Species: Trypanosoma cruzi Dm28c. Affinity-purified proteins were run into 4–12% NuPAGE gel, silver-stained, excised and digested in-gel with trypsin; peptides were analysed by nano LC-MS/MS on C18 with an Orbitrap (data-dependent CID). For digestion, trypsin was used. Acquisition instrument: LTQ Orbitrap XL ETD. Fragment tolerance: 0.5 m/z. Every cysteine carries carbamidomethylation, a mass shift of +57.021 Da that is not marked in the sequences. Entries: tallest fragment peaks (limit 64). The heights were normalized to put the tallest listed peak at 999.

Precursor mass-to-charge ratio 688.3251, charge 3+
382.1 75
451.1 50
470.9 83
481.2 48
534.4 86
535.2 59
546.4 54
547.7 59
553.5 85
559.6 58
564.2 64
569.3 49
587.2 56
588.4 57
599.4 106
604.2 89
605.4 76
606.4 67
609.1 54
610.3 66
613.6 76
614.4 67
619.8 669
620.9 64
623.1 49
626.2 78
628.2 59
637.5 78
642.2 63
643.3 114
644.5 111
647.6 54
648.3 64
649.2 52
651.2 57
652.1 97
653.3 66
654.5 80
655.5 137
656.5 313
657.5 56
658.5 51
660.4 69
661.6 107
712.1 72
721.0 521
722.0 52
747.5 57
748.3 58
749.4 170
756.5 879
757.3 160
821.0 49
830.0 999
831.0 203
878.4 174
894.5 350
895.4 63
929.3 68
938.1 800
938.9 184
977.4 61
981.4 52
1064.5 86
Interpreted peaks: 470.9 = y7++, 599.4 = y9++ +EQ, 656.5 = y10++ +N, 721.0 = y11++ +E, 756.5 = y12++ +A, 830.0 = y13++ +F, 894.5 = y14++ +E, 938.1 = y15++ +S, 981.4 = y16++ +S, 749.4 = b13++
Assignment: TSSEFAENEQAFRPFFR
Confidence: very high, 99%
Modifications: none | Chemical formula: C93H131N25O29 | Theoretical neutral mass: 2061.9545 Da | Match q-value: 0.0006 | Protein: Heat shock protein DNAJ (TCDM_01954, V5BN28) | Position in protein: 251-267 | Neutral mass: 2061.953 Da | Residues whose order the peaks leave open: E9-Q10, A11-R13, P14-R17